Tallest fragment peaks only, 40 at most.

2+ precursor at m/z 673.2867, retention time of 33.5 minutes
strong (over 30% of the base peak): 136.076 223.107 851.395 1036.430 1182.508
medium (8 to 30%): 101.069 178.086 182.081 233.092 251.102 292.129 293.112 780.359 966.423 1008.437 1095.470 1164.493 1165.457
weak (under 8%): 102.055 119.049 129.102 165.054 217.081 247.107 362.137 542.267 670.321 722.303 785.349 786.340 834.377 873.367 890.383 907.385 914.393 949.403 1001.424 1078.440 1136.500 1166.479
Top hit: YSEDARQGEQY, near certain
PTMs: none
Calculated mass: 1344.5582 Da
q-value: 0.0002
Taxon: Homo sapiens
What each peak is: immonium E 102.06, immonium Y 136.08, y_1 182.08, internal-SE 217.08, a_2 223.11, b_2-H2O 233.09, b_2 251.10, y_2-H2O 292.13, y_2-NH3 293.11, b_3-H2O 362.14, b_6 722.30, y_6 780.36, y_7-NH3 834.38, y_7 851.40, b_8 907.39, y_8-NH3 949.40, y_8 966.42, a_9 1008.44, b_9 1036.43, y_9-NH3 1078.44, y_9 1095.47, a_10 1136.50, b_10 1164.49, y_10-NH3 1165.46, y_10 1182.51

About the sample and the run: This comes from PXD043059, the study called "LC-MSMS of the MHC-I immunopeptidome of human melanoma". This one is from Homo sapiens. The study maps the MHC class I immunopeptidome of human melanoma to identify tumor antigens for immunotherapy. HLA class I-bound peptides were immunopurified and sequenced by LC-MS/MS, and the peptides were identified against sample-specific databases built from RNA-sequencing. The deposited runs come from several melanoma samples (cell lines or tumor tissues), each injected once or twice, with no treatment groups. Keep in mind that nobody digested this sample with a protease before measuring it. Acquired on orbitrap.